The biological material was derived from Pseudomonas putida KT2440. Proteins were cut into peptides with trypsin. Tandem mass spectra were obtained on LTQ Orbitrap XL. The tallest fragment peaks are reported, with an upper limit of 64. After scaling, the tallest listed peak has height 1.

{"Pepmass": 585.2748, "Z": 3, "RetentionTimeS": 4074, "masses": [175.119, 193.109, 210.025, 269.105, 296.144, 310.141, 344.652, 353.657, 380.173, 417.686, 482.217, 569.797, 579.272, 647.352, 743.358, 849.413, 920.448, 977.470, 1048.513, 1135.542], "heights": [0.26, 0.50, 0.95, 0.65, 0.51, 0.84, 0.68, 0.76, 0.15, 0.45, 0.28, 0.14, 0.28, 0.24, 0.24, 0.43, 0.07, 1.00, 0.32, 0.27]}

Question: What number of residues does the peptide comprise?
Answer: The peptide has 17 residues.

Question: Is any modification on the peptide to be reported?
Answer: No modification to report.

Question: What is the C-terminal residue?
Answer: R (arginine).

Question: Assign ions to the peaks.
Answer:
175.12: y1
269.11: b2
310.14: b6(2+)
344.65: b7-H2O(2+)
353.66: b7(2+)
380.17: b8-H2O(2+)
417.69: b9(2+)
482.22: b5
579.27: parent-H2O(3+)
647.35: y5
743.36: y15(2+)
849.41: y7
920.45: y8
977.47: y9
1048.51: y10
1135.54: y11

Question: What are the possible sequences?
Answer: HMVGGHSAGASDEMVLR
Conf.: very strong, 99%
Other possibilities: none in contention

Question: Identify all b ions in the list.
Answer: b2, b5, b6, b7 and b9.

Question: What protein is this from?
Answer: L-threonine dehydratase (ilvA-II, Q88CN1), residues 411 to 427.

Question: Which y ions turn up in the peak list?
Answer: y1, y5, y7, y8, y9, y10, y11 and y15.

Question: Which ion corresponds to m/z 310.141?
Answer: m/z 310.141: b6(2+), the first 6 residues (HMVGGH), charge 2+.